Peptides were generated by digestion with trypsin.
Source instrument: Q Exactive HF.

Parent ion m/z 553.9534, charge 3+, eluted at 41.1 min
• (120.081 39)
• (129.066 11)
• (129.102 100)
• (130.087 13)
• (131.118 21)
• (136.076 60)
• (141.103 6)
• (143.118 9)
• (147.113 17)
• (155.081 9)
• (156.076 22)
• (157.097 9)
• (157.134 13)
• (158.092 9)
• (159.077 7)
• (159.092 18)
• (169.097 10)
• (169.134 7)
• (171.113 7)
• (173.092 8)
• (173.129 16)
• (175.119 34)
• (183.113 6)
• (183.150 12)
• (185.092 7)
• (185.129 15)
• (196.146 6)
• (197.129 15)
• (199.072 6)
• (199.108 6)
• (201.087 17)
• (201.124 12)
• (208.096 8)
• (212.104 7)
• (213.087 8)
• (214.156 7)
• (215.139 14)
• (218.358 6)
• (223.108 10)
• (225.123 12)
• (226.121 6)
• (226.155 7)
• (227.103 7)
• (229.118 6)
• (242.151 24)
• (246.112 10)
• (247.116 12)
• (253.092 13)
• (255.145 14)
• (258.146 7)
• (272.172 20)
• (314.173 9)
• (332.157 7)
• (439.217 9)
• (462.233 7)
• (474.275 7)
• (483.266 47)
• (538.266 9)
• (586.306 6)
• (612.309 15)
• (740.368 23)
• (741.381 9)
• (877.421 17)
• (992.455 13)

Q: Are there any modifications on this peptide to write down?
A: No modification to report.

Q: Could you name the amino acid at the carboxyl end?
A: That is arginine (R).

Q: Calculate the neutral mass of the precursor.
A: Evaluating 3 × (m/z − 1.00728) gives 1658.838 Da.

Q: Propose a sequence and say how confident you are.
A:
* LQIAEIDHQEPNPR (firm)

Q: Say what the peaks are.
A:
175.12  y1
272.17  y2
483.27  y4
612.31  y5
740.37  y6
877.42  y7
439.22  y7(2+)
992.46  y8
242.15  b2
158.09  y1-NH3
255.15  y2-NH3
225.12  b2-NH3
214.16  a2
314.17  int. IAE

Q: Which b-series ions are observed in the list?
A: b2.

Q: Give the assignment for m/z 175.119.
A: You are looking at y1 at m/z 175.119, which corresponds to the last residue (R), charge 1+.

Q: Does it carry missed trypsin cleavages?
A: The peptide contains none.